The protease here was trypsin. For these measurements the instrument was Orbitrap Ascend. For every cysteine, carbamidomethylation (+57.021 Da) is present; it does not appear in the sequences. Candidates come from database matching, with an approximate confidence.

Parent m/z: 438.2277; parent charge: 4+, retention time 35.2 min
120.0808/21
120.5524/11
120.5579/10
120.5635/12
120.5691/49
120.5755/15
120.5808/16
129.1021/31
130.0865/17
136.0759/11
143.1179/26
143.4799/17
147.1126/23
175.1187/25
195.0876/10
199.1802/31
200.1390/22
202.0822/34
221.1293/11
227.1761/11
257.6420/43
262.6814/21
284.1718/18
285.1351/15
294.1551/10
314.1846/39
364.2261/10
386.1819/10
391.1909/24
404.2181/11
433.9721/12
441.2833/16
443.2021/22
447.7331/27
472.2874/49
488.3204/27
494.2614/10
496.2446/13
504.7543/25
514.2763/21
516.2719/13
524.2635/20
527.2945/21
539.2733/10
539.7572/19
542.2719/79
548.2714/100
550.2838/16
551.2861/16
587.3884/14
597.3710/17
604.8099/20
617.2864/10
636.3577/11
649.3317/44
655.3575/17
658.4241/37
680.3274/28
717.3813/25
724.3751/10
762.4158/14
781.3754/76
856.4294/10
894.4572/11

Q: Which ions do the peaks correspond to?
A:
- y1, 147.11
- y4, 551.29
- y5, 680.33
- y6, 781.38
- y6(2+), 391.19
- y7, 894.46
- y7(2+), 447.73
- y8(2+), 504.75
- y9(2+), 548.27
- y10(2+), 604.81
- y14(3+), 550.28
- b3, 386.18
- b4, 443.20
- b5, 542.27
- b6, 655.36
- b8, 856.43
- y1-H2O, 129.10
- y1-NH3, 130.09
- y6-CH4SO, 717.38
- y8-NH3(2+), 496.24
- y9-CH4SO(2+), 516.27
- y9-NH3(2+), 539.76
- b5-H2O, 524.26
- b7-H2O, 724.38
- a2, 221.13
- a5, 514.28
- precursor-NH3(4+), 433.97
- int HG, 195.09
- int SN, 202.08
- int FH, 285.14
- int HGV, 294.16
- imm F, 120.08

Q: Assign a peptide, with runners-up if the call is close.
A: TFHGVISNITEM(ox)KEK, probability 99%

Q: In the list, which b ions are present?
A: b3, b4, b5, b6 and b8.

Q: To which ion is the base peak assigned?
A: Assignment for m/z 548.2714: y9(2+), i.e. the last 9 residues (SNITEMKEK), charge 2+.